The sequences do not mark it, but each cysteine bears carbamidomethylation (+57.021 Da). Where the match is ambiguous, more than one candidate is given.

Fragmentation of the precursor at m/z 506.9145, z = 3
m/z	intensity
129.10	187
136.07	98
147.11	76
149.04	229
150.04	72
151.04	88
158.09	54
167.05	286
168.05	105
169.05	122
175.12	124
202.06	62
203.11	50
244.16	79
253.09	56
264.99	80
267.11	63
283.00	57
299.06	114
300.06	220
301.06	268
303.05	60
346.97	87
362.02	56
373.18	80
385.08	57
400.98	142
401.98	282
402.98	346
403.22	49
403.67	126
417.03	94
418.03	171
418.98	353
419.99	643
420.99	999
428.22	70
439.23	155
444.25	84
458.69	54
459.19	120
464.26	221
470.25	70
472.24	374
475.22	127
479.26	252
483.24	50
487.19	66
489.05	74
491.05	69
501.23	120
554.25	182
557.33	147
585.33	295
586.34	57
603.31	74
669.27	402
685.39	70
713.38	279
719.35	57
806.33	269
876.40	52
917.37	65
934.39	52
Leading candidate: RDTVIQHDDTYR
Reliability: almost certain, 99%
Alternatives: none
PTMs: none; Precursor error: -0.4 ppm; Intensity explained: 32%; Cleavages seen: 8 of 11; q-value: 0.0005; Residues the ladder does not order: R1-T3, T10-Y11
Marked peaks: Imm-Y 136.07 | y1-NH3+ 158.09 | y1+ 175.12 | b3+ 373.18 | y6++ 403.67 | y3+ 439.23 | a4+ 444.25 | y7-H2O++ 458.69 | y7-NH3++ 459.19 | b4+ 472.24 | b8++ 483.24 | parent-NH3+++ 501.23 | y4+ 554.25 | a5+ 557.33 | b5+ 585.33 | y5+ 669.27 | a6+ 685.39 | b6+ 713.38 | y6+ 806.33 | y7-NH3+ 917.37 | y7+ 934.39

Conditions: Sample details: organism: Nicotiana benthamiana. enzyme=trypsin. Recorded with HCD fragmentation (instrument: Orbitrap Exploris 480).